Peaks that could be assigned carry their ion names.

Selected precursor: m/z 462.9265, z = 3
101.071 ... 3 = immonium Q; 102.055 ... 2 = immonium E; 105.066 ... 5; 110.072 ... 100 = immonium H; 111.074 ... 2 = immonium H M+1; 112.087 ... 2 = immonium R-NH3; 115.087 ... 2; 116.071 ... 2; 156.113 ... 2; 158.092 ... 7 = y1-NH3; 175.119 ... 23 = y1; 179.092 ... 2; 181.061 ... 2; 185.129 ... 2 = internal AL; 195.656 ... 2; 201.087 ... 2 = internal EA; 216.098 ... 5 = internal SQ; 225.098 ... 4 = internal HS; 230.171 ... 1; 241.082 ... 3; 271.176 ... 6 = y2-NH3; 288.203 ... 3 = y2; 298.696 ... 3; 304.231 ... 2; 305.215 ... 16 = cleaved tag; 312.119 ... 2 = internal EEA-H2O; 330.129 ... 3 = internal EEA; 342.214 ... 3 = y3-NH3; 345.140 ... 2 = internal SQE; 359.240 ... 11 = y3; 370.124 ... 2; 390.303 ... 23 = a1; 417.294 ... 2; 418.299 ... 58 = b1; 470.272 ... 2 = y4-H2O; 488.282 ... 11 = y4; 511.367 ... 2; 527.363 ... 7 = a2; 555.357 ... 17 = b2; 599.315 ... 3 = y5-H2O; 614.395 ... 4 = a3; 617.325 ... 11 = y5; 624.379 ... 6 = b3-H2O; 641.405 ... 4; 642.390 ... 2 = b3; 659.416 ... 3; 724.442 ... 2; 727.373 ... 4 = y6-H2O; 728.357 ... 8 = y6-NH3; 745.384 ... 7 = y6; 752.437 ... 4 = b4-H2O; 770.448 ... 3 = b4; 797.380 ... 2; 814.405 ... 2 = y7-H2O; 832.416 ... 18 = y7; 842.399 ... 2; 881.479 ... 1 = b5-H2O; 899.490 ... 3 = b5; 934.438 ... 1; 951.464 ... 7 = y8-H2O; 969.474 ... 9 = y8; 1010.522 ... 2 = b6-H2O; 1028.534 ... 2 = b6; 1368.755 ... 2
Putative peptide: [TMTpro]-IHSQEEALR
Confidence: confident
Modified residues: a TMTpro tag on the N-terminus | Chemical formula: C53[13C]7H100N16[15N]2O19 | Theoretical neutral mass: 1385.7588 Da | Mass error: -0.8 ppm | Intensity explained: 90% | Cleavages seen: 8 of 8 | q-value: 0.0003 | From protein: Pyridoxal kinase (PDXK, O00764) | Residues: 162-170 | Neutral mass: 1385.758 Da

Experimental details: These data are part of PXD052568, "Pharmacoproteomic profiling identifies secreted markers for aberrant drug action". The biological material was derived from Homo sapiens. Enzyme: trypsin.